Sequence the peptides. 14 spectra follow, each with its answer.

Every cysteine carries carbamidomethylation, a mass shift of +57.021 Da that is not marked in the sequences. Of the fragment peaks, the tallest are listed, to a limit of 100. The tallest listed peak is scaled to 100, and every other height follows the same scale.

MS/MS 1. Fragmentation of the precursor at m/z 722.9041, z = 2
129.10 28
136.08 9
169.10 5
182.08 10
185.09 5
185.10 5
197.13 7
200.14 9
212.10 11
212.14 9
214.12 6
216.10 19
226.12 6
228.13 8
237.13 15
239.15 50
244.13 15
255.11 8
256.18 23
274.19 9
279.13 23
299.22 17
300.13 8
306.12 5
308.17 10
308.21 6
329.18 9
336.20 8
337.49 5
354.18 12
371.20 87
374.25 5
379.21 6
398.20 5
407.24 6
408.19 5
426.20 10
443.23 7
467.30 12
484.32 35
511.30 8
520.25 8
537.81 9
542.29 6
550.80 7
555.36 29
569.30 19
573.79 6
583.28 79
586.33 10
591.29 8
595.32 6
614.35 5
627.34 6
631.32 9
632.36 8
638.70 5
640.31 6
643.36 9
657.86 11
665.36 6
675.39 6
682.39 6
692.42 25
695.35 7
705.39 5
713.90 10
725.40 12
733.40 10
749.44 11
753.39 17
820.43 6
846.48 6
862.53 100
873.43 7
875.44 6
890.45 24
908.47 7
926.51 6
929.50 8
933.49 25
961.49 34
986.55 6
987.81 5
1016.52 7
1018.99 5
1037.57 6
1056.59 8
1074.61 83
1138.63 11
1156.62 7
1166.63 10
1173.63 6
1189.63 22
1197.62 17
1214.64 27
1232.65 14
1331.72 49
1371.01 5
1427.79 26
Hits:
1. VRDPDGIHAPRVL	secure, 99%
Modified residues: none | Monoisotopic mass: 1443.7946 Da | Species: Caenorhabditis elegans | Neutral mass: 1443.794 Da
Peak assignments: [(484.32, "y4"), (555.36, "y5"), (692.42, "y6"), (862.53, "y8"), (1074.61, "y10"), (537.81, "y10²⁺"), (1189.63, "y11"), (595.32, "y11²⁺"), (256.18, "b2"), (371.20, "b3"), (583.28, "b5"), (640.31, "b6"), (753.39, "b7"), (890.45, "b8"), (961.49, "b9"), (1214.64, "b11"), (467.30, "y4-NH3"), (675.39, "y6-NH3"), (1056.59, "y10-H2O"), (239.15, "b2-NH3"), (354.18, "b3-NH3"), (873.43, "b8-NH3"), (725.40, "a7"), (933.49, "a9"), (713.90, "precursor-H2O²⁺"), (169.10, "internal AP"), (308.17, "internal GIH"), (379.21, "internal GIHA"), (520.25, "internal PDGIH"), (591.29, "internal PDGIHA")]

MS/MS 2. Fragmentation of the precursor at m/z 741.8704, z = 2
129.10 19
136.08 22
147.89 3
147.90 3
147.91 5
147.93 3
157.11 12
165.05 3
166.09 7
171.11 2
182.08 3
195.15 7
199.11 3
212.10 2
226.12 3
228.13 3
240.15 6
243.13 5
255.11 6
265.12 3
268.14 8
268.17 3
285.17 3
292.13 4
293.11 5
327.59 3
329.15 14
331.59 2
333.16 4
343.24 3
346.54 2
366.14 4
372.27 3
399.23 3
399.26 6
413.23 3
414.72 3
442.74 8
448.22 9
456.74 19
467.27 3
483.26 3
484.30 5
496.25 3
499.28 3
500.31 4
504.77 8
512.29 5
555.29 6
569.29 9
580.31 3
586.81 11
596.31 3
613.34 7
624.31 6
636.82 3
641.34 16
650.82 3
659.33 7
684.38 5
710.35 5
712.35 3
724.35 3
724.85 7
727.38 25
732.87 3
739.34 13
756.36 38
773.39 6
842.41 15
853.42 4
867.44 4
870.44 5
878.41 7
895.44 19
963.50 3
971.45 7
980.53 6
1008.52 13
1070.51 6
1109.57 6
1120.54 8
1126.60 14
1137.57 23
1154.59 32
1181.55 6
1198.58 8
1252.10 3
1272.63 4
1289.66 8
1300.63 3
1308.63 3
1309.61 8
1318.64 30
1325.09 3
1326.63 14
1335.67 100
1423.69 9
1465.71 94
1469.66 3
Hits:
1. RQQVEDRLEYF	secure, 99%
Modified residues: none | Monoisotopic mass: 1481.7263 Da | Species: Caenorhabditis elegans | Neutral mass: 1481.726 Da
Peak assignments: [(166.09, "y1"), (329.15, "y2"), (727.38, "y5"), (842.41, "y6"), (971.45, "y7"), (1070.51, "y8"), (1198.58, "y9"), (1326.63, "y10"), (285.17, "b2"), (413.23, "b3"), (512.29, "b4"), (641.34, "b5"), (756.36, "b6"), (456.74, "b7²⁺"), (1154.59, "b9"), (659.33, "b10²⁺"), (710.35, "y5-NH3"), (1181.55, "y9-NH3"), (1308.63, "y10-H2O"), (1309.61, "y10-NH3"), (268.14, "b2-NH3"), (624.31, "b5-NH3"), (739.34, "b6-NH3"), (895.44, "b7-NH3"), (448.22, "b7-NH3²⁺"), (1008.52, "b8-NH3"), (504.77, "b8-NH3²⁺"), (1137.57, "b9-NH3"), (569.29, "b9-NH3²⁺"), (1300.63, "b10-NH3"), (650.82, "b10-NH3²⁺"), (484.30, "a4"), (613.34, "a5"), (1126.60, "a9"), (732.87, "precursor-H2O²⁺"), (228.13, "internal QV"), (243.13, "internal LE"), (265.12, "internal EY-CO"), (293.11, "internal EY"), (399.23, "internal RLE"), (136.08, "immonium Y")]

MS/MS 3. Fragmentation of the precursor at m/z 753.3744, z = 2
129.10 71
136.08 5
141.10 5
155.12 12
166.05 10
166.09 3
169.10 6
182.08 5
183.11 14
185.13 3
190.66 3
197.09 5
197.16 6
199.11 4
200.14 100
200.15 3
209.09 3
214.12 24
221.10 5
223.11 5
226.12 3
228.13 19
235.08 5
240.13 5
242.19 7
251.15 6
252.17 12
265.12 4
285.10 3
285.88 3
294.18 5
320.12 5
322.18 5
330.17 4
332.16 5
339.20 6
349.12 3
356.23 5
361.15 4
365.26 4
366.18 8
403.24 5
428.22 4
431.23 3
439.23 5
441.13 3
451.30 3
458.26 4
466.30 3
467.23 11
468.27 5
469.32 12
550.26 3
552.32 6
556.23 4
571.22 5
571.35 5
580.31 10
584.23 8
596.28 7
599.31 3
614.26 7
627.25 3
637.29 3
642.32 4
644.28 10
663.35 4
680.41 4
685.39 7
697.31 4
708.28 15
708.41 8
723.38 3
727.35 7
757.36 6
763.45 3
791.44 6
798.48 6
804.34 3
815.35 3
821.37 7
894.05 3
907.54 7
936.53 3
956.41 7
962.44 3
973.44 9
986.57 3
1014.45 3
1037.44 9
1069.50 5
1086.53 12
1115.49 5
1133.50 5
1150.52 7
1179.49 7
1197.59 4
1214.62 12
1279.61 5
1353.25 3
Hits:
1. NIKITDLHM(ox)SNGF	secure, 99%
Modified residues: oxidation on M9 | Monoisotopic mass: 1504.7344 Da | Species: Caenorhabditis elegans | Neutral mass: 1504.734 Da
Peak assignments: [(166.09, "y1"), (223.11, "y2"), (571.22, "y5"), (708.28, "y6"), (821.37, "y7"), (1037.44, "y9"), (1150.52, "y10"), (228.13, "b2"), (356.23, "b3"), (469.32, "b4"), (685.39, "b6"), (798.48, "b7"), (468.27, "b8²⁺"), (642.32, "b11²⁺"), (320.12, "y3-NH3"), (644.28, "y6-CH4SO"), (757.36, "y7-CH4SO"), (804.34, "y7-NH3"), (973.44, "y9-CH4SO"), (1086.53, "y10-CH4SO"), (1133.50, "y10-NH3"), (1214.62, "y11-CH4SO"), (339.20, "b3-NH3"), (451.30, "b4-H2O"), (200.14, "a2"), (330.17, "internal ITD"), (349.12, "internal M(ox)SN"), (366.18, "internal DLH"), (458.26, "internal KITD"), (467.23, "internal TDLH")]

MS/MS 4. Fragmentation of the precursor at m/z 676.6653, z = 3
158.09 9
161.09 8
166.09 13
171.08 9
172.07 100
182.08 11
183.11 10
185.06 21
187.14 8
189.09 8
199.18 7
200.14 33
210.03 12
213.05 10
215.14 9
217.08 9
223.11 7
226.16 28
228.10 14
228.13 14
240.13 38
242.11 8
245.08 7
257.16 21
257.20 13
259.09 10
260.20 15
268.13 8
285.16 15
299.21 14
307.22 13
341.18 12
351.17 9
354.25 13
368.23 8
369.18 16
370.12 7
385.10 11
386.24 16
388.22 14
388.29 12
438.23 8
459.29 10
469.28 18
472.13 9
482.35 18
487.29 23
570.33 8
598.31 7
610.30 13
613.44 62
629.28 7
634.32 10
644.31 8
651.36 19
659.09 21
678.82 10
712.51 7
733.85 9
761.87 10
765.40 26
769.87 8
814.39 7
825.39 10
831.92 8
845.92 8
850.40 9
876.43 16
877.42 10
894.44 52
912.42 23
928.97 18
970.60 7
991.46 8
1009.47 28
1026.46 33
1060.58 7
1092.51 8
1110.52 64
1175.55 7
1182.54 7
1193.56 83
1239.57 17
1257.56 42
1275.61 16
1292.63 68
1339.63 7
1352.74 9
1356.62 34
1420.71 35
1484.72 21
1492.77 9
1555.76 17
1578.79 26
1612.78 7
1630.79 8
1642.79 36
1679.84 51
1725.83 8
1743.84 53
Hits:
1. GNITSAKVM(ox)TDENGRSKGF	secure, 99%
Modified residues: oxidation on M9 | Monoisotopic mass: 2026.9742 Da | Neutral mass: 2026.974 Da
Peak assignments: [(166.09, "y1"), (223.11, "y2"), (438.23, "y4"), (651.36, "y6"), (765.40, "y7"), (894.44, "y8"), (1009.47, "y9"), (1110.52, "y10"), (1257.56, "y11"), (629.28, "y11²⁺"), (1356.62, "y12"), (678.82, "y12²⁺"), (1484.72, "y13"), (1555.76, "y14"), (1642.79, "y15"), (1743.84, "y16"), (928.97, "y17²⁺"), (172.07, "b2"), (285.16, "b3"), (876.43, "y8-H2O"), (877.42, "y8-NH3"), (991.46, "y9-H2O"), (1092.51, "y10-H2O"), (1193.56, "y11-CH4SO"), (1292.63, "y12-CH4SO"), (1420.71, "y13-CH4SO"), (733.85, "y13-H2O²⁺"), (769.87, "y14-NH3²⁺"), (1578.79, "y15-CH4SO"), (1679.84, "y16-CH4SO"), (1725.83, "y16-H2O"), (268.13, "b3-NH3"), (369.18, "b4-NH3"), (257.16, "a3"), (299.21, "internal AKV"), (386.24, "internal SAKV"), (388.22, "internal TSAK")]

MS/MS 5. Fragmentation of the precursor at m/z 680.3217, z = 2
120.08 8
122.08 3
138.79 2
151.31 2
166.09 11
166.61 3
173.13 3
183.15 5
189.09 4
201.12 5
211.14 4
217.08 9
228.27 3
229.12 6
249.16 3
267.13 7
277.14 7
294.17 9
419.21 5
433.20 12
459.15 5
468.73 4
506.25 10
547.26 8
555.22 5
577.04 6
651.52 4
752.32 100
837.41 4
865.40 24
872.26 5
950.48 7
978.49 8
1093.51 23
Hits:
1. HRPDMDILDTF	secure, 99%
Modified residues: none | Monoisotopic mass: 1358.6289 Da | Species: Caenorhabditis elegans | Neutral mass: 1358.629 Da
Peak assignments: [(166.09, "y1"), (267.13, "y2"), (294.17, "b2"), (506.25, "b4"), (752.32, "b6"), (865.40, "b7"), (433.20, "b7²⁺"), (978.49, "b8"), (1093.51, "b9"), (547.26, "b9²⁺"), (277.14, "b2-NH3"), (837.41, "a7"), (950.48, "a8"), (189.09, "internal DT-CO"), (201.12, "internal DI-CO"), (217.08, "internal DT"), (229.12, "internal DI"), (459.15, "internal PDMD"), (120.08, "immonium F")]

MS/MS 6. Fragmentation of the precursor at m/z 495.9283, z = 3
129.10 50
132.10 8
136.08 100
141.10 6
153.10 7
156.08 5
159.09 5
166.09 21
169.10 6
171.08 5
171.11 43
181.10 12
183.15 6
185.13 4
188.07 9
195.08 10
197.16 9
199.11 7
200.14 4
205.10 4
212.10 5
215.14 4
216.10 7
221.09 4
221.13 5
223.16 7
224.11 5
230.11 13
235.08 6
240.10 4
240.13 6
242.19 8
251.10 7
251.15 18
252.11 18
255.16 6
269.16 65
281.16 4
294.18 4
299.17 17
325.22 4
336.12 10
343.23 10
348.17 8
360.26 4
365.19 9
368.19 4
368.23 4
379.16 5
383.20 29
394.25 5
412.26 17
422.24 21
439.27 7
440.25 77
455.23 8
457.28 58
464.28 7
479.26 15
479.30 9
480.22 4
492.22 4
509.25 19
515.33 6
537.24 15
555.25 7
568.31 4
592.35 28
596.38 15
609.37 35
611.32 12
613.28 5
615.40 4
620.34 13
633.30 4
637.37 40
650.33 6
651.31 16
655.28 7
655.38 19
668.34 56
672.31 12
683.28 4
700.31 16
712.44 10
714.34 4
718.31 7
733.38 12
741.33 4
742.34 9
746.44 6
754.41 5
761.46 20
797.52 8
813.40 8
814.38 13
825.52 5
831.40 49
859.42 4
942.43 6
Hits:
1. KLTNPTYGDLNHL	secure, 99%
Modified residues: none | Monoisotopic mass: 1484.7623 Da | Neutral mass: 1484.763 Da
Peak assignments: [(132.10, "y1"), (269.16, "y2"), (383.20, "y3"), (611.32, "y5"), (668.34, "y6"), (831.40, "y7"), (242.19, "b2"), (343.23, "b3"), (457.28, "b4"), (655.38, "b6"), (251.15, "y2-H2O"), (365.19, "y3-H2O"), (479.26, "y4-NH3"), (240.13, "y4-NH3²⁺"), (650.33, "y6-H2O"), (651.31, "y6-NH3"), (813.40, "y7-H2O"), (814.38, "y7-NH3"), (325.22, "b3-H2O"), (439.27, "b4-H2O"), (440.25, "b4-NH3"), (637.37, "b6-H2O"), (171.11, "internal PT-CO"), (181.10, "internal PT-H2O"), (199.11, "internal PT"), (212.10, "internal NP"), (215.14, "internal LT"), (216.10, "internal TN"), (221.09, "internal YG"), (224.11, "internal NH-CO"), (252.11, "internal NH"), (336.12, "internal YGD"), (480.22, "internal DLNH"), (136.08, "immonium Y")]

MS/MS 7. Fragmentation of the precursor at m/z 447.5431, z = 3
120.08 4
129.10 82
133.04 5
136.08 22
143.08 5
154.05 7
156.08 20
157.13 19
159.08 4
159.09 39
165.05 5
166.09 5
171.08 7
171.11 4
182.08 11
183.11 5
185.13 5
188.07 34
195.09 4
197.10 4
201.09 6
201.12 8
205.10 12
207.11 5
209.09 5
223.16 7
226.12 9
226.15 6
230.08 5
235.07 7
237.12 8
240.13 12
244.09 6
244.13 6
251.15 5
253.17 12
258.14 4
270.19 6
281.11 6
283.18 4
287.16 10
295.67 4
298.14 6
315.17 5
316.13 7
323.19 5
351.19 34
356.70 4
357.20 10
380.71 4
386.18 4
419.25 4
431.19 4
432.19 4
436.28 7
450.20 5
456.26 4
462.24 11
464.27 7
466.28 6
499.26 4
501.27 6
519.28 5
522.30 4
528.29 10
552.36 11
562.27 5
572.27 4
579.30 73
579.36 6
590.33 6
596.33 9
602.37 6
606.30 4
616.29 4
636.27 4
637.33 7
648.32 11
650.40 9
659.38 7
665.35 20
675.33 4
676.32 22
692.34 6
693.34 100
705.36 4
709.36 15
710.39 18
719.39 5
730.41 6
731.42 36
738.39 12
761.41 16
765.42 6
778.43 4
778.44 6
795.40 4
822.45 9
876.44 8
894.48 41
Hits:
1. KSM(ox)SADDKKEW	probable, 90%
Modified residues: oxidation on M3 | Monoisotopic mass: 1339.6078 Da | Species: Caenorhabditis elegans | Neutral mass: 1339.607 Da
Peak assignments: [(205.10, "y1"), (462.24, "y3"), (590.33, "y4"), (295.67, "y4²⁺"), (705.36, "y5"), (450.20, "b4"), (636.27, "b6"), (316.13, "y2-H2O"), (287.16, "y4-NH3²⁺"), (432.19, "b4-H2O"), (572.27, "b6-CH4SO"), (431.19, "b8-H2O²⁺"), (159.09, "immonium W")]

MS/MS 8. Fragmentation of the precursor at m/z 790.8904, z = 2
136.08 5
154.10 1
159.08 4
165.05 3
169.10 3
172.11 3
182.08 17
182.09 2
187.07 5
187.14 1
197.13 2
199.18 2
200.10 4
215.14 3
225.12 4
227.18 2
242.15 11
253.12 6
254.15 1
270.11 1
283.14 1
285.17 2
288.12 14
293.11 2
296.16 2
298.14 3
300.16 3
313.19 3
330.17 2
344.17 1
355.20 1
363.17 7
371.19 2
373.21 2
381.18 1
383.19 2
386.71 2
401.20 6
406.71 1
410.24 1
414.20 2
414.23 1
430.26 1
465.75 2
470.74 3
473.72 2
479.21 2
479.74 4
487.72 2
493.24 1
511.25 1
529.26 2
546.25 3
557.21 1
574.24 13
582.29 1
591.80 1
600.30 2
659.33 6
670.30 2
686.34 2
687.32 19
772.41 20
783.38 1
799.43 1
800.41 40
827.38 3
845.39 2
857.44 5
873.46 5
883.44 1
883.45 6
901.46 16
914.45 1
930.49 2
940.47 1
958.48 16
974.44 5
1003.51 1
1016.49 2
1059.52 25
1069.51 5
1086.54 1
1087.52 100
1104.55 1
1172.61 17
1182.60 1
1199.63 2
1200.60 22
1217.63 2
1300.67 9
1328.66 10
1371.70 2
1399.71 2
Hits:
1. AGRCELITGELQAY	secure, 99%
Modified residues: only the fixed ones | Monoisotopic mass: 1579.7664 Da | Species: Caenorhabditis elegans | Neutral mass: 1579.766 Da
Peak assignments: [(182.08, "y1"), (253.12, "y2"), (381.18, "y3"), (285.17, "b3"), (574.24, "b5"), (687.32, "b6"), (800.41, "b7"), (901.46, "b8"), (958.48, "b9"), (479.74, "b9²⁺"), (1087.52, "b10"), (1200.60, "b11"), (1328.66, "b12"), (1399.71, "b13"), (363.17, "y3-H2O"), (557.21, "b5-NH3"), (670.30, "b6-NH3"), (783.38, "b7-NH3"), (883.45, "b8-H2O"), (940.47, "b9-H2O"), (470.74, "b9-H2O²⁺"), (1069.51, "b10-H2O"), (1182.60, "b11-H2O"), (591.80, "b11-H2O²⁺"), (546.25, "a5"), (659.33, "a6"), (772.41, "a7"), (873.46, "a8"), (930.49, "a9"), (1059.52, "a10"), (1172.61, "a11"), (1300.67, "a12"), (1371.70, "a13"), (159.08, "internal TG"), (172.11, "internal QA-CO"), (187.07, "internal GE"), (187.14, "internal IT-CO"), (197.13, "internal IT-H2O"), (199.18, "internal LI-CO"), (200.10, "internal QA"), (215.14, "internal IT"), (227.18, "internal LI"), (242.15, "internal LQ"), (270.11, "internal TGE-H2O"), (288.12, "internal TGE"), (300.16, "internal GEL"), (313.19, "internal LQA"), (371.19, "internal ELQ"), (401.20, "internal ITGE"), (136.08, "immonium Y")]

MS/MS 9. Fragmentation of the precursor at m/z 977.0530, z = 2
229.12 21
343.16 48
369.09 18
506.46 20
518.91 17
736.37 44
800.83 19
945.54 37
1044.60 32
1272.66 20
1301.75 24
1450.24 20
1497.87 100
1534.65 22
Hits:
1. VENLPVEKVSSGERIAIL	probable, 90%
Modified residues: none | Monoisotopic mass: 1952.0942 Da | Species: Caenorhabditis elegans | Neutral mass: 1952.091 Da
Peak assignments: [(945.54, "y9"), (1044.60, "y10"), (1301.75, "y12"), (1497.87, "y14"), (229.12, "b2"), (343.16, "b3")]

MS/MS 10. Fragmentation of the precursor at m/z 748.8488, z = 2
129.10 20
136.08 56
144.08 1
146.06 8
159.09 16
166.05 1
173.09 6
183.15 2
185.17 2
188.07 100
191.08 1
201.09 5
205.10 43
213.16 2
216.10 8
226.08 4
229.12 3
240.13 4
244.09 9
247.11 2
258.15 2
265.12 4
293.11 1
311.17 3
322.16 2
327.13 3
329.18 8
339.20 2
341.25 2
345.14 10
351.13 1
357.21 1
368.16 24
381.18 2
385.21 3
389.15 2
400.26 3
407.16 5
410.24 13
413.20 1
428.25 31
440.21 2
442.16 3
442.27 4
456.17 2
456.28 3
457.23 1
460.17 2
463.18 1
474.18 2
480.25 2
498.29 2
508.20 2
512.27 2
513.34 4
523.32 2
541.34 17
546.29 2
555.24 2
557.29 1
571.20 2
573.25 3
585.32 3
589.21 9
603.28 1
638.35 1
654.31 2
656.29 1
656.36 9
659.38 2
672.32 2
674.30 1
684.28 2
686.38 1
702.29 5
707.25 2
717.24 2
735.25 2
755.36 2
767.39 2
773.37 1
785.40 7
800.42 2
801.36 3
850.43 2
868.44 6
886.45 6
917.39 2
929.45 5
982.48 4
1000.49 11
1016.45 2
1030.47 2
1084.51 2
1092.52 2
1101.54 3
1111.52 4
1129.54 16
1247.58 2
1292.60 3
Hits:
1. AEKVIDETNEYW	secure, 99%
Modified residues: none | Monoisotopic mass: 1495.6831 Da | Species: Caenorhabditis elegans | Neutral mass: 1495.683 Da
Peak assignments: [(205.10, "y1"), (368.16, "y2"), (201.09, "b2"), (329.18, "b3"), (428.25, "b4"), (541.34, "b5"), (656.36, "b6"), (785.40, "b7"), (886.45, "b8"), (1000.49, "b9"), (1129.54, "b10"), (1292.60, "b11"), (311.17, "b3-H2O"), (410.24, "b4-H2O"), (523.32, "b5-H2O"), (638.35, "b6-H2O"), (767.39, "b7-H2O"), (868.44, "b8-H2O"), (982.48, "b9-H2O"), (1111.52, "b10-H2O"), (173.09, "a2"), (400.26, "a4"), (513.34, "a5"), (1101.54, "a10"), (185.17, "internal VI-CO"), (213.16, "internal VI"), (216.10, "internal TN"), (226.08, "internal NE-H2O"), (229.12, "internal ID"), (240.13, "internal EK-H2O"), (244.09, "internal NE"), (258.15, "internal EK"), (265.12, "internal EY-CO"), (293.11, "internal EY"), (327.13, "internal ETN-H2O"), (339.20, "internal EKV-H2O"), (341.25, "internal KVI"), (345.14, "internal ETN"), (357.21, "internal EKV"), (389.15, "internal NEY-H2O"), (407.16, "internal NEY"), (456.28, "internal KVID"), (457.23, "internal VIDE"), (460.17, "internal DETN"), (474.18, "internal ETNE"), (508.20, "internal TNEY"), (136.08, "immonium Y"), (159.09, "immonium W")]

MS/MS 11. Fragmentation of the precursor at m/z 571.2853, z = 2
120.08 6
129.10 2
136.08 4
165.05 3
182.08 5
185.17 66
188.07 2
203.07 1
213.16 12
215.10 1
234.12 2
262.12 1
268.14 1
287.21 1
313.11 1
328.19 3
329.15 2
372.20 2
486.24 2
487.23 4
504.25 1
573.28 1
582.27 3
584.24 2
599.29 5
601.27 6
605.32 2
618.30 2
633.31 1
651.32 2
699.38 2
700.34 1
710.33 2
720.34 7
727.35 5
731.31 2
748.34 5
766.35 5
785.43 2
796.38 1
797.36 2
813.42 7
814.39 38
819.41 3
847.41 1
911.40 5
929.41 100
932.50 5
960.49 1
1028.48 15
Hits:
1. LVDSQRNFY	secure, 99%
Modified residues: none | Monoisotopic mass: 1140.5564 Da | Species: Caenorhabditis elegans | Neutral mass: 1140.556 Da
Peak assignments: [(182.08, "y1"), (329.15, "y2"), (599.29, "y4"), (727.35, "y5"), (814.39, "y6"), (929.41, "y7"), (1028.48, "y8"), (213.16, "b2"), (328.19, "b3"), (699.38, "b6"), (813.42, "b7"), (960.49, "b8"), (582.27, "y4-NH3"), (710.33, "y5-NH3"), (797.36, "y6-NH3"), (911.40, "y7-H2O"), (185.17, "a2"), (785.43, "a7"), (932.50, "a8"), (203.07, "internal DS"), (215.10, "internal VD"), (234.12, "internal NF-CO"), (262.12, "internal NF"), (372.20, "internal SQR"), (486.24, "internal SQRN"), (487.23, "internal DSQR"), (120.08, "immonium F"), (136.08, "immonium Y")]

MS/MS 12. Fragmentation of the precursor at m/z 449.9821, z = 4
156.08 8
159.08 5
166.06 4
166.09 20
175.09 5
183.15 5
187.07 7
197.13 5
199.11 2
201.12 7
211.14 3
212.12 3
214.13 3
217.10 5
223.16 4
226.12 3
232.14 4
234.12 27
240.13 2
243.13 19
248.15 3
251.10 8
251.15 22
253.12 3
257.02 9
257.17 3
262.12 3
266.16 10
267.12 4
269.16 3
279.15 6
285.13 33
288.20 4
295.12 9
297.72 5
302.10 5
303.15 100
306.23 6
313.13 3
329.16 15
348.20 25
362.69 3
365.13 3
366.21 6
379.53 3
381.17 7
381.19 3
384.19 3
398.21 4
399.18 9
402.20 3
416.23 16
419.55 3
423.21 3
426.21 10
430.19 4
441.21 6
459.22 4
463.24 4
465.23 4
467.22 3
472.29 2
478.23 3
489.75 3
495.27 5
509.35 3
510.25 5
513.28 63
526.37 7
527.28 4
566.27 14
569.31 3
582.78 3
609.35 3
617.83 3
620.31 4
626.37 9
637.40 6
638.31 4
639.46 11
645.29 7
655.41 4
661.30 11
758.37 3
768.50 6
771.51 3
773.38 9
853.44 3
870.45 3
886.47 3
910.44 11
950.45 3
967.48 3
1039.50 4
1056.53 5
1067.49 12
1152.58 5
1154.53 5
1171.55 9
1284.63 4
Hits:
1. NFHKGSAKDADLPLHF	secure, 99%
Modified residues: none | Monoisotopic mass: 1795.9006 Da | Species: Caenorhabditis elegans | Neutral mass: 1795.899 Da
Peak assignments: [(166.09, "y1"), (303.15, "y2"), (416.23, "y3"), (513.28, "y4"), (626.37, "y5"), (262.12, "b2"), (399.18, "b3"), (527.28, "b4"), (870.45, "b8"), (1056.53, "b10"), (1171.55, "b11"), (1284.63, "b12"), (285.13, "y2-H2O"), (495.27, "y4-H2O"), (381.17, "b3-H2O"), (510.25, "b4-NH3"), (853.44, "b8-NH3"), (967.48, "b9-H2O"), (1039.50, "b10-NH3"), (1154.53, "b11-NH3"), (234.12, "a2"), (302.10, "internal DAD"), (348.20, "internal PLH"), (402.20, "internal SAKD"), (430.19, "internal KDAD")]

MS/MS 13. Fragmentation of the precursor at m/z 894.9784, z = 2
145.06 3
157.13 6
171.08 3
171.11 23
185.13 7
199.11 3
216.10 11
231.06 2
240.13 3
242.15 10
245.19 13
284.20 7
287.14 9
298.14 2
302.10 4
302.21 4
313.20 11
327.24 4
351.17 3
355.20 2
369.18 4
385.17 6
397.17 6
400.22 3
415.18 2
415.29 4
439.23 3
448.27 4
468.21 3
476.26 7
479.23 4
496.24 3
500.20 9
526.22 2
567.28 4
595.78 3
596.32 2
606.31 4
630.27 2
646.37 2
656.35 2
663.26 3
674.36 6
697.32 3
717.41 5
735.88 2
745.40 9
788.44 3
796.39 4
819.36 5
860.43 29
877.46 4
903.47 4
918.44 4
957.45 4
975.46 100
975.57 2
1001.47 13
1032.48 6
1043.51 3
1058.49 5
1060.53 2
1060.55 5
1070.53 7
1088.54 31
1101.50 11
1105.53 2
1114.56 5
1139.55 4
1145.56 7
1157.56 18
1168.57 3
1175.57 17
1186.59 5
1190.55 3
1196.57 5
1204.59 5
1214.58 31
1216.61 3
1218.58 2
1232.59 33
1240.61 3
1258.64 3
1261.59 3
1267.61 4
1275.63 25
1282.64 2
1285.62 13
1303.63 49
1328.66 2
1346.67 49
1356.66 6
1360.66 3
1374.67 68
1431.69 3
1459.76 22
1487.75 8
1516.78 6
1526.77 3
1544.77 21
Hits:
1. GVRYPTADDLSGAAIGLL	secure, 99%
Modified residues: none | Monoisotopic mass: 1787.9418 Da | Neutral mass: 1787.942 Da
Peak assignments: [(245.19, "y2"), (302.21, "y3"), (415.29, "y4"), (313.20, "b3"), (476.26, "b4"), (674.36, "b6"), (745.40, "b7"), (860.43, "b8"), (975.46, "b9"), (1088.54, "b10"), (1175.57, "b11"), (1232.59, "b12"), (1303.63, "b13"), (1374.67, "b14"), (1487.75, "b15"), (1544.77, "b16"), (284.20, "y3-H2O"), (656.35, "b6-H2O"), (957.45, "b9-H2O"), (479.23, "b9-H2O²⁺"), (1070.53, "b10-H2O"), (1157.56, "b11-H2O"), (1214.58, "b12-H2O"), (1285.62, "b13-H2O"), (1356.66, "b14-H2O"), (1526.77, "b16-H2O"), (448.27, "a4"), (646.37, "a6"), (717.41, "a7"), (1060.55, "a10"), (1275.63, "a13"), (1346.67, "a14"), (1459.76, "a15"), (1516.78, "a16"), (145.06, "internal SG"), (157.13, "internal AI-CO"), (171.11, "internal IG"), (185.13, "internal AI"), (199.11, "internal PT"), (216.10, "internal SGA"), (231.06, "internal DD"), (242.15, "internal AIG"), (287.14, "internal SGAA"), (302.10, "internal ADD"), (385.17, "internal PTAD"), (415.18, "internal ADDL"), (500.20, "internal PTADD")]

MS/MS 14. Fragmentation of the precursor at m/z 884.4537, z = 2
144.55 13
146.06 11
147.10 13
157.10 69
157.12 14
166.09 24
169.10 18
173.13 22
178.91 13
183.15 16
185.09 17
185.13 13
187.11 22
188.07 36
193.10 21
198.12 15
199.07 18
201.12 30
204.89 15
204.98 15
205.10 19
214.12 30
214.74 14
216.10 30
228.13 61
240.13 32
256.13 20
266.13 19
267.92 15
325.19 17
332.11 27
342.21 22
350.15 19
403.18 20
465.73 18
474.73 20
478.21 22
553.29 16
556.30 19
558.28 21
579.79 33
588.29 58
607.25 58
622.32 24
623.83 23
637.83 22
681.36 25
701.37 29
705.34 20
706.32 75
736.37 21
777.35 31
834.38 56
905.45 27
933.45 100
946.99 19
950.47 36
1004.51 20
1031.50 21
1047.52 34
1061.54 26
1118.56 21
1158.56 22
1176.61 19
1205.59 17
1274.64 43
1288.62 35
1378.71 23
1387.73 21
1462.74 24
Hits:
1. GVAPDHQEVKNVINTF	secure, 99%
Modified residues: none | Monoisotopic mass: 1766.8951 Da | Species: Caenorhabditis elegans | Neutral mass: 1766.893 Da
Peak assignments: [(166.09, "y1"), (157.10, "b2"), (228.13, "b3"), (325.19, "b4"), (705.34, "b7"), (834.38, "b8"), (933.45, "b9"), (1061.54, "b10"), (588.29, "b11²⁺"), (1274.64, "b12"), (637.83, "b12²⁺"), (1387.73, "b13"), (1158.56, "b11-NH3"), (579.79, "b11-NH3²⁺"), (905.45, "a9"), (342.21, "internal VKN"), (350.15, "internal PDH"), (478.21, "internal PDHQ"), (607.25, "internal PDHQE"), (706.32, "internal PDHQEV")]

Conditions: The material is from Caenorhabditis elegans. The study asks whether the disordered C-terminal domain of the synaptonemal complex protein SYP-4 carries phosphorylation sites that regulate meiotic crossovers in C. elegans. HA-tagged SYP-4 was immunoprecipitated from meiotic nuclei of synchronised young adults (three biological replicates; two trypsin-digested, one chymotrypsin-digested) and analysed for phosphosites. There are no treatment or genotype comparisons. Proteolysis was carried out with chymotrypsin.